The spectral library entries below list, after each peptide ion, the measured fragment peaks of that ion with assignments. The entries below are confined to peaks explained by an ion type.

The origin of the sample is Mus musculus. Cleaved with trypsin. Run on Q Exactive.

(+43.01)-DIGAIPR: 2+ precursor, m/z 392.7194
70.066|4 "imm P";
86.097|100 "imm L/I";
88.040|3 "imm D";
131.046|6 "a1";
159.040|8 "b1";
175.119|6 "y1";
255.146|11 "y2-NH3";
272.124|5 "b2";
272.172|14 "y2";
329.145|5 "b3";
385.255|7 "y3";
456.292|12 "y4";
513.315|59 "y5";
626.399|4 "y6"
Reliability: very likely